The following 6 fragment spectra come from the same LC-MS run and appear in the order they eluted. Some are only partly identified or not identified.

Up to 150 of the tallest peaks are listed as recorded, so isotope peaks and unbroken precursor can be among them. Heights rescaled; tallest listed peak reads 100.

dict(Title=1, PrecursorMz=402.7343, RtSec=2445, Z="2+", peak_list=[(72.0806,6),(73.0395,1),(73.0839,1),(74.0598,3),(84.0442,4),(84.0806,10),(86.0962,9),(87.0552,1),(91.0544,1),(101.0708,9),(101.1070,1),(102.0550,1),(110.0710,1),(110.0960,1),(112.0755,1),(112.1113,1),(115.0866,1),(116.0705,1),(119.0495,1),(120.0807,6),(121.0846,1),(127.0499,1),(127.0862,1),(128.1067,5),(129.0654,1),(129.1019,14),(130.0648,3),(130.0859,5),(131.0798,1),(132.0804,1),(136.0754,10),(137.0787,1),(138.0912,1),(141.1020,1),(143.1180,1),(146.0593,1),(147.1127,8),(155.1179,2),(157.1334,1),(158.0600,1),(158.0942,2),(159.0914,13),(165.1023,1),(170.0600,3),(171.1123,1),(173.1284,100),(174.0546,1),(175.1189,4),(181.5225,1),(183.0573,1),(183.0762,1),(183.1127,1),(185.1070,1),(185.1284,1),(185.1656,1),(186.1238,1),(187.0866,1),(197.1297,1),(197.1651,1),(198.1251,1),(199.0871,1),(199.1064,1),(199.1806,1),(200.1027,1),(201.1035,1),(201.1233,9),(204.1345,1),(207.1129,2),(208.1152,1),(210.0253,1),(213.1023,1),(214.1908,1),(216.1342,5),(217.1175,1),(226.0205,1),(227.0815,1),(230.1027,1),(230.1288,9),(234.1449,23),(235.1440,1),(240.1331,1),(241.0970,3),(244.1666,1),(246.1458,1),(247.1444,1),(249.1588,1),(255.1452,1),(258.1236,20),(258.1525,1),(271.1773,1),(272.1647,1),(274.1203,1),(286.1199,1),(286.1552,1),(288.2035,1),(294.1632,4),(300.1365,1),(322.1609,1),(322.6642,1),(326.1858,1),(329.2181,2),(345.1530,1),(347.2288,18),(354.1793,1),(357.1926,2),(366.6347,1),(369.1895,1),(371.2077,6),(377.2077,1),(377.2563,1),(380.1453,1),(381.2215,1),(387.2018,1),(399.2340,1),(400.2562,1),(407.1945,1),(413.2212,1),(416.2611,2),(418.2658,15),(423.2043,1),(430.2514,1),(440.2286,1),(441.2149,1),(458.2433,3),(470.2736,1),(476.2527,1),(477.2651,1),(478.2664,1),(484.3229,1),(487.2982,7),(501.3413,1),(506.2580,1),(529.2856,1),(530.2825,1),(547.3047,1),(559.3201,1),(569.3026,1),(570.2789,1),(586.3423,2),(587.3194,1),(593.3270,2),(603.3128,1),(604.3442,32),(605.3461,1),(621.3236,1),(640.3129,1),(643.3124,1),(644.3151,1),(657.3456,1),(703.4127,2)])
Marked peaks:
72.0806: imm V
73.0839: imm V iso1
74.0598: a1
84.0806: imm K-17
86.0962: imm L/I
101.1070: imm K
129.1019: y1-18
130.0859: y1-17
147.1127: y1
157.1334: internal-AL-28
159.0914: imm W
173.1284: a2
183.1127: b2-18
185.1284: internal-AL
201.1233: b2
216.1342: y2-18
217.1175: y2-17
230.1288: internal-WA-28
234.1449: y2
258.1236: internal-WA
286.1552: internal-VW
294.1632: y5-17^2
329.2181: y3-18
347.2288: y3
357.1926: internal-VWA
369.1895: b3-18
371.2077: internal-WAL
387.2018: b3
400.2562: y4-18
418.2658: y4
440.2286: b4-18
458.2433: b4
470.2736: internal-VWAL
587.3194: y5-17
604.3442: y5
605.3461: y5 iso1
703.4127: y6
Match: TVWALSK (99%)
Intensity explained: 72%
Order not fixed by the main ion series: none

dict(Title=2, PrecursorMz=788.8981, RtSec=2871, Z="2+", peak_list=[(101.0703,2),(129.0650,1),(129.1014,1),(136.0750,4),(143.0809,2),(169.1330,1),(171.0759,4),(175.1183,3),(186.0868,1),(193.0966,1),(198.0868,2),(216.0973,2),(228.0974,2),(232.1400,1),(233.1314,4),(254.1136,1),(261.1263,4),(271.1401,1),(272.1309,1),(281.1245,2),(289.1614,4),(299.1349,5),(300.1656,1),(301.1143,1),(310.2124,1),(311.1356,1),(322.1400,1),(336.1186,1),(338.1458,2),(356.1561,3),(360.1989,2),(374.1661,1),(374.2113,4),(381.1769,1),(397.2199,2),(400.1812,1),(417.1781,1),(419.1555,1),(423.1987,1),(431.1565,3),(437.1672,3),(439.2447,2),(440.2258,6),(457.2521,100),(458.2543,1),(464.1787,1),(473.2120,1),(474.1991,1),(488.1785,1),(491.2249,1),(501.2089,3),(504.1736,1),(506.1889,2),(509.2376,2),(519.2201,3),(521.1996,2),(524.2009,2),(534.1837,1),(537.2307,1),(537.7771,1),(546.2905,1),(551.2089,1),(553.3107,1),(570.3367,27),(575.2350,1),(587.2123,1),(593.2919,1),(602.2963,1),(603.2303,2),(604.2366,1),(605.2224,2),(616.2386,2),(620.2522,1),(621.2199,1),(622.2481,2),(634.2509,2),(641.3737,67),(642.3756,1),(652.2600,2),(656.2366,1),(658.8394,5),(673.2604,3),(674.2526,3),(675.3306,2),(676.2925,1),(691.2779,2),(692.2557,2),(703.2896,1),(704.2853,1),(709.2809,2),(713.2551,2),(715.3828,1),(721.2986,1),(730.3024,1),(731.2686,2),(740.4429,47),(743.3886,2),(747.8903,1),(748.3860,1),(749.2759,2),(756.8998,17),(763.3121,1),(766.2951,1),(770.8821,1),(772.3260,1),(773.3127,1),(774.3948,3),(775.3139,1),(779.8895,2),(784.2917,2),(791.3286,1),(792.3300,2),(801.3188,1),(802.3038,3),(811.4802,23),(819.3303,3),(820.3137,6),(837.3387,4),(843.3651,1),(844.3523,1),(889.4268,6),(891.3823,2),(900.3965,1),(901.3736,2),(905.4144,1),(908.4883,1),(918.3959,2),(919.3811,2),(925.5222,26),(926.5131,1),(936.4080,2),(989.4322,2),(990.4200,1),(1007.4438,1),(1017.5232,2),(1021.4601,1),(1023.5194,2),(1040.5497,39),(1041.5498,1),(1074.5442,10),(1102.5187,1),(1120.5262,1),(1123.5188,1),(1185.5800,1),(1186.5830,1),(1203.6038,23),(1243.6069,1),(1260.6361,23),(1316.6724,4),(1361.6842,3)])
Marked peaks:
175.1183: y1
233.1314: a2
261.1263: b2
310.2124: b3-64
374.2113: b3
537.7771: y9^2
546.2905: y4
593.2919: y10-18^2
602.2963: y10^2
658.8394: y11^2
675.3306: y5
715.3828: y12^2
756.8998: precursor-64^2
774.3948: y6
779.8895: precursor-18^2
889.4268: y7
1017.5232: y8
1074.5442: y9
1185.5800: y10-18
1186.5830: y10-18 iso1
1316.6724: y11
Match: M[Oxidation]LLEGKDVEEIER (90%)
Intensity explained: 11%
Order not fixed by the main ion series: E10-E12
Probable co-eluting peptide: GASTGYDNAVALPAGGR [z=2] - b2 129.0650, b3 216.0973, y2 232.1400, y3 289.1614, y4 360.1989, b5 374.1661, y5 457.2521, b6 537.2307, y6 570.3367, y7 641.3737, b7 652.2600, y8 740.4429, y9 811.4802, b9 837.3387, y10 925.5222, b10 936.4080, b11 1007.4438, y11 1040.5497, b12 1120.5262, y13 1260.6361, y14 1361.6842

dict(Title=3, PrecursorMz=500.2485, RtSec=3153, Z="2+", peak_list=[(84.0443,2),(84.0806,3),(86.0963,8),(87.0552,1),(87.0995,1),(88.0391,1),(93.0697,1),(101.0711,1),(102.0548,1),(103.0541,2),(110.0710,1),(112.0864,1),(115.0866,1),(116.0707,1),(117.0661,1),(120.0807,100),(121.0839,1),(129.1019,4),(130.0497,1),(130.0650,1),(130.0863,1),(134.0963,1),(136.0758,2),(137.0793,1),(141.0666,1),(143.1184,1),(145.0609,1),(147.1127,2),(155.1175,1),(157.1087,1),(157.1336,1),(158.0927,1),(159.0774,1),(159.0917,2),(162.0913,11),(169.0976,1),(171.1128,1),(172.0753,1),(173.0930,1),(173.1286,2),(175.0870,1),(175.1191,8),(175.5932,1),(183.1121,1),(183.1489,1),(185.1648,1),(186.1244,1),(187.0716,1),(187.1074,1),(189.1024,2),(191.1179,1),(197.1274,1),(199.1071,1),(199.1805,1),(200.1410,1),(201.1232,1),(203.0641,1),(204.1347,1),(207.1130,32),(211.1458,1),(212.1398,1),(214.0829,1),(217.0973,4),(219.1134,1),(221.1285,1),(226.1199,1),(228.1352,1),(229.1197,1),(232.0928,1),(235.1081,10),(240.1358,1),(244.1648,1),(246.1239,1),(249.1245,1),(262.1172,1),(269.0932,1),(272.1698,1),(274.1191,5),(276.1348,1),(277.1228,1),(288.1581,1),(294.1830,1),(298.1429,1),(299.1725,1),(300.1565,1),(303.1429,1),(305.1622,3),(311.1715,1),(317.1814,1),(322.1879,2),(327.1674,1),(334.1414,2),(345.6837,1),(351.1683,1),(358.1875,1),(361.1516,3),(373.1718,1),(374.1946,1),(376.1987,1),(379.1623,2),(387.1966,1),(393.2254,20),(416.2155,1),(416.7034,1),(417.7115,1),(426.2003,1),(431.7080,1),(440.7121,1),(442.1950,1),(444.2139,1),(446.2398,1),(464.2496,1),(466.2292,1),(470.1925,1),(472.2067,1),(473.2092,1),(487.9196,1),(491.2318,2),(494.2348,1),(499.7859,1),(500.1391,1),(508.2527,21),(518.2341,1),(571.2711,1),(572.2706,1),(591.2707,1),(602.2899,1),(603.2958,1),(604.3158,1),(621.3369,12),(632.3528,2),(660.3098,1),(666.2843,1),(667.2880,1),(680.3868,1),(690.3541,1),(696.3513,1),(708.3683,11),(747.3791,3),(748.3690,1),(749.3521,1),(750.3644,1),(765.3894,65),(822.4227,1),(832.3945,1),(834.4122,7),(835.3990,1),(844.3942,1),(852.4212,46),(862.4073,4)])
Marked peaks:
86.0963: imm L/I
87.0995: imm L/I iso1
88.0391: imm D
112.0864: imm R-17
117.0661: internal-SG-28
120.0807: imm F
121.0839: imm F iso1
145.0609: internal-SG
157.1087: y1-18
158.0927: y1-17
159.0774: internal-DA-28
173.1286: internal-SI-28
175.1191: y1
183.1121: internal-SI-18
187.0716: internal-DA
191.1179: internal-AF-28
201.1232: internal-SI
207.1130: a2
214.0829: internal-SGS-18
217.0973: b2-18
219.1134: internal-AF
229.1197: internal-ID
232.0928: internal-SGS
235.1081: b2
274.1191: b3-18
300.1565: internal-IDA
305.1622: y2-17
311.1715: y5^2
322.1879: y2
334.1414: internal-DAF
345.6837: y6-18^2
351.1683: a4
361.1516: b4-18
373.1718: internal-GSID
374.1946: y7-18^2
376.1987: y3-17
379.1623: b4
393.2254: y3
417.7115: y8-18^2
508.2527: y4
604.3158: y5-17
621.3369: y5
690.3541: y6-18
708.3683: y6
747.3791: y7-18
748.3690: y7-17
765.3894: y7
834.4122: y8-18
835.3990: y8-17
852.4212: y8
Match: FSGSIDAFR (50%); alternatively FSGSLDAFR (50%)
The I/L forms fit the peaks equally well.

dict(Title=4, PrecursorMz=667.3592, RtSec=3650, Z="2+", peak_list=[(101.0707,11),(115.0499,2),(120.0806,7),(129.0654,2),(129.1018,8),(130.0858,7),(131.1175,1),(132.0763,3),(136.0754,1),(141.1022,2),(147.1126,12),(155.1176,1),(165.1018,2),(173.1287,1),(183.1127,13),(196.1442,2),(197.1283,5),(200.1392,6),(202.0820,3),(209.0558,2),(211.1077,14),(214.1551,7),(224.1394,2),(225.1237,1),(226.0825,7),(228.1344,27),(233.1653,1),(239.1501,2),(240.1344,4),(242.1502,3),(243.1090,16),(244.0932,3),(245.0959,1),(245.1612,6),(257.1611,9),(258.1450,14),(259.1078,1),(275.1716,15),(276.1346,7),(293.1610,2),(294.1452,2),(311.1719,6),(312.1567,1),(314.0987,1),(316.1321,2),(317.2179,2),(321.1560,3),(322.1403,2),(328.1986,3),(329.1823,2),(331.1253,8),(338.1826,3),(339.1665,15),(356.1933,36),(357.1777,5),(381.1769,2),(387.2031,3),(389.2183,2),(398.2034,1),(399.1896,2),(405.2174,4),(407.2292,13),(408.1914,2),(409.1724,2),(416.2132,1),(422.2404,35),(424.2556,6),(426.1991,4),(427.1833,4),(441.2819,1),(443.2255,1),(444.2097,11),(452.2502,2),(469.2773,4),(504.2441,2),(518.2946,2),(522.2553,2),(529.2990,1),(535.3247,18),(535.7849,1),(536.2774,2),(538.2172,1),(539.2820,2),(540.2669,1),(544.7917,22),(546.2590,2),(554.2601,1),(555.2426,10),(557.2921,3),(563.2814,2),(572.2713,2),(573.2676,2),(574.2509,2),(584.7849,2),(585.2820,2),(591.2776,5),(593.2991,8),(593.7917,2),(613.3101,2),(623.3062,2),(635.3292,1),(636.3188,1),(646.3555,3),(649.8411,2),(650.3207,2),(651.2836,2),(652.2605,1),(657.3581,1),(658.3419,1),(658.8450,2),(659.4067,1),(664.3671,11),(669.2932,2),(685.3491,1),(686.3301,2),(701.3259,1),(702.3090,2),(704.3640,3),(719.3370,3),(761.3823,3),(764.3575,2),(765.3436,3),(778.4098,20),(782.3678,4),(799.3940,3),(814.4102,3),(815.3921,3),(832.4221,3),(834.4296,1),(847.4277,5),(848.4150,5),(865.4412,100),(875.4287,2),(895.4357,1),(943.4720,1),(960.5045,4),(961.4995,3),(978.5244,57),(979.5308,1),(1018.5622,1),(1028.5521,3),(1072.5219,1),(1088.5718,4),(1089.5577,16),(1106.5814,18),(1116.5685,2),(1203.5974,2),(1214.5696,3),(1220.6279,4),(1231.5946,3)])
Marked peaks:
101.0707: imm Q
120.0806: imm F
129.1018: y1-18
130.0858: y1-17
147.1126: y1
200.1392: a2
202.0820: internal-SN
211.1077: b2-17
214.1551: internal-QL-28
226.0825: internal-NE-18
228.1344: b2
242.1502: internal-QL
243.1090: internal-NQ
244.0932: internal-NE
257.1611: y2-18
258.1450: y2-17
275.1716: y2
276.1346: internal-FQ
311.1719: internal-QLS-18
328.1986: a3
329.1823: internal-QLS
331.1253: internal-SNE
338.1826: b3-18
339.1665: b3-17
356.1933: b3
357.1777: internal-NEL
389.2183: internal-LFQ
405.2174: y3-17
422.2404: y3
441.2819: a4
443.2255: internal-NQLS
444.2097: internal-LSNE
452.2502: b4-17
469.2773: b4
504.2441: internal-NELF
518.2946: y4-17
535.3247: y4
539.2820: b5-17
544.7917: y9-18^2
646.3555: y5-18
658.8450: precursor-17^2
664.3671: y5
761.3823: y6-17
778.4098: y6
782.3678: b7-17
799.3940: b7
847.4277: y7-18
848.4150: y7-17
865.4412: y7
978.5244: y8
979.5308: y8 iso1
1088.5718: y9-18
1089.5577: y9-17
1106.5814: y9
1203.5974: y10-17
1220.6279: y10
Match: LNQLSNELFQK (99%)
Intensity explained: 72%
Order not fixed by the main ion series: none

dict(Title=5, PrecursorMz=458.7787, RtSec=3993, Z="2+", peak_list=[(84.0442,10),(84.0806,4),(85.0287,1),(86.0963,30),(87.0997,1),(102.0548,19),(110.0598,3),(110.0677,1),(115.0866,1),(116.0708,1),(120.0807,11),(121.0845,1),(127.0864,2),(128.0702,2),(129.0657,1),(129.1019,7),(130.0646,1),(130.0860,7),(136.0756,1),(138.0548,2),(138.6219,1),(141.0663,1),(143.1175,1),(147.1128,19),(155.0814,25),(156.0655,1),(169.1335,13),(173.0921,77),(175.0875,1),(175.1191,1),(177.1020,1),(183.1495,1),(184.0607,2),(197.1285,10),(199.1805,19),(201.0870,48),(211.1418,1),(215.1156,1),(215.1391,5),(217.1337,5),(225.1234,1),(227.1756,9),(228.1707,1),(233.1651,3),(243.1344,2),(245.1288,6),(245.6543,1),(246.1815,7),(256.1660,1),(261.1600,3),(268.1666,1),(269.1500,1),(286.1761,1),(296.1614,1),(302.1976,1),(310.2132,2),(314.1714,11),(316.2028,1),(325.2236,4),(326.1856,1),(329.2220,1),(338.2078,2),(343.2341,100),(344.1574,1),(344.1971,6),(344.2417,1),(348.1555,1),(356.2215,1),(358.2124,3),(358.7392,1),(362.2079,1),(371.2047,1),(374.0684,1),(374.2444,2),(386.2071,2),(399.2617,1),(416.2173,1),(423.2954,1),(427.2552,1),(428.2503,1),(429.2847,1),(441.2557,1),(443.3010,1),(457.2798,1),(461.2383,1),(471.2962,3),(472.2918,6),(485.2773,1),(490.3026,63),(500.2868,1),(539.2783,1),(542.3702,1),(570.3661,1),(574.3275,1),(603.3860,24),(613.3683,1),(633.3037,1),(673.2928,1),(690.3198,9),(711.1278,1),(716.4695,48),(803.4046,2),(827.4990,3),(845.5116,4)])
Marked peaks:
84.0442: imm E-18
84.0806: imm K-17
86.0963: imm L/I
87.0997: imm L/I iso1
102.0548: imm E
120.0807: imm F
121.0845: imm F iso1
129.1019: y1-18
130.0860: y1-17
147.1128: y1
169.1335: internal-PV-28
173.0921: a2
197.1285: internal-PV
199.1805: internal-LI-28
201.0870: b2
215.1391: internal-EL-28
217.1337: internal-FP-28
225.1234: internal-EL-18
227.1756: internal-LI
228.1707: y2-18
233.1651: internal-IF-28
243.1344: internal-EL
245.1288: internal-FP
245.6543: y4^2
246.1815: y2
261.1600: internal-IF
286.1761: a3
296.1614: b3-18
302.1976: y5^2
314.1714: b3
325.2236: y3-18
343.2341: y3
344.1971: internal-FPV
358.2124: internal-IFP
358.7392: y6^2
374.2444: internal-LIF
399.2617: a4
427.2552: b4
457.2798: internal-IFPV
471.2962: internal-LIFP
472.2918: y4-18
490.3026: y4
574.3275: b5
603.3860: y5
716.4695: y6
827.4990: y7-18
845.5116: y7
Match: AELIFPVK (99%)
Intensity explained: 89%
Order not fixed by the main ion series: none

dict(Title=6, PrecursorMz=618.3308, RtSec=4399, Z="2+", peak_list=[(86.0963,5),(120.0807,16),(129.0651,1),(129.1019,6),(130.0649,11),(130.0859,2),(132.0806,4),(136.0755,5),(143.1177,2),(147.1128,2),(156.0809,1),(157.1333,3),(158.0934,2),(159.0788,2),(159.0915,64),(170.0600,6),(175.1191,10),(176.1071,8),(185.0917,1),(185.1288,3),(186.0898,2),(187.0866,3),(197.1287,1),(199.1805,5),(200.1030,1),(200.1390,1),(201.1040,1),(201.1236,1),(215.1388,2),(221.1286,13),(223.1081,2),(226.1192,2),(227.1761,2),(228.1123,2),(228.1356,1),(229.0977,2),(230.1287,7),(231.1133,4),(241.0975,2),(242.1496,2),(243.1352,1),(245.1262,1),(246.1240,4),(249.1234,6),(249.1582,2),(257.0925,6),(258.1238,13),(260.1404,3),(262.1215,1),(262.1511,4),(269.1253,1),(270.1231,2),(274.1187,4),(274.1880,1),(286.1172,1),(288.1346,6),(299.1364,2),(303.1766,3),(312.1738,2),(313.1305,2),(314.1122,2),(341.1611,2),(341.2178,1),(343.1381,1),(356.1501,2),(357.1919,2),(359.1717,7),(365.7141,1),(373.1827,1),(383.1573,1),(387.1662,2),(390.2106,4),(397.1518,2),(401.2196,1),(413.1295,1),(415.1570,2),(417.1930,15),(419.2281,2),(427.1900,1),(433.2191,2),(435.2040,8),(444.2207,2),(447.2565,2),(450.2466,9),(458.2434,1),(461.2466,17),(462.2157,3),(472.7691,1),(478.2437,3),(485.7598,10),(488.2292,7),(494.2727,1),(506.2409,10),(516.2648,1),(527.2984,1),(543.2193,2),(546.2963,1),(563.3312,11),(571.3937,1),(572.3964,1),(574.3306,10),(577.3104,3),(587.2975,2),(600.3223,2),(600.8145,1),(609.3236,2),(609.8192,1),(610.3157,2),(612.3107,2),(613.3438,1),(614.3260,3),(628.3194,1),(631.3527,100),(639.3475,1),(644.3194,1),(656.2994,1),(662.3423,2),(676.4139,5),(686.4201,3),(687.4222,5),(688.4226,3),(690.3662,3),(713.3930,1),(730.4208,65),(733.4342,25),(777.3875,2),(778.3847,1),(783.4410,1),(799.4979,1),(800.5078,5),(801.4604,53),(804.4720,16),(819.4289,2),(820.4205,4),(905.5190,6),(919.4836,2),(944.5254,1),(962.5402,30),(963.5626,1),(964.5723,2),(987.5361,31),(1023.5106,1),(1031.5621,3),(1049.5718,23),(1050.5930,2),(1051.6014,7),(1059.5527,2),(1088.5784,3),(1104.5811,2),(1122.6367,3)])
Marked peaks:
86.0963: imm L/I
120.0807: imm F
157.1333: internal-IA-28
158.0934: y1-17
159.0915: imm W
175.1191: y1
185.1288: internal-IA
200.1030: internal-AQ
221.1286: a2
228.1356: internal-AVG
230.1287: internal-WA-28
231.1133: b2-18
242.1496: internal-GIA
245.1262: y2-17
249.1234: b2
258.1238: internal-WA
260.1404: internal-TW-28
262.1511: y2
270.1231: internal-TW-18
288.1346: internal-TW
341.1611: internal-TWA-18
341.2178: internal-AVGI
357.1919: internal-WAV
359.1717: internal-TWA
365.7141: y7^2
373.1827: y3-17
390.2106: y3
417.1930: b3-18
435.2040: b3
444.2207: y4-17
458.2434: internal-TWAV
461.2466: y4
478.2437: a4
485.7598: y9-17^2
488.2292: b4-18
494.2727: y9^2
506.2409: b4
574.3306: y5
587.2975: b5-18
609.3236: precursor-18^2
613.3438: y6-18
614.3260: y6-17
631.3527: y6
644.3194: b6-18
713.3930: y7-17
730.4208: y7
783.4410: y8-18
801.4604: y8
987.5361: y9
1088.5784: y10
Match: FTWAVGIAQSR (99%)
Intensity explained: 61%
Order not fixed by the main ion series: none
Probable co-eluting peptide: WSGTAGLIFQR [z=2] - b2 274.1187, y2 303.1766, y3 450.2466, y4 563.3312, y5 676.4139, y6 733.4342, y7 804.4720, y8 905.5190, y9 962.5402, y10 1049.5718

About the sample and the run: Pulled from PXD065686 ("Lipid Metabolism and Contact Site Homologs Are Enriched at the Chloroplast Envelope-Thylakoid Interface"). The sample comes from Lathyrus oleraceus. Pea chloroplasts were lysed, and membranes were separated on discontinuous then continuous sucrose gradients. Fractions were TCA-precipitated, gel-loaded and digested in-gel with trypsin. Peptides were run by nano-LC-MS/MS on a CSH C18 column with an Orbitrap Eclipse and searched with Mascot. Conditions of this sample: material: chloroplast membrane fraction; extract: sucrose gradient membrane fraction, in-gel tryptic digest. Proteins were digested with trypsin. Instrument used: Orbitrap Eclipse.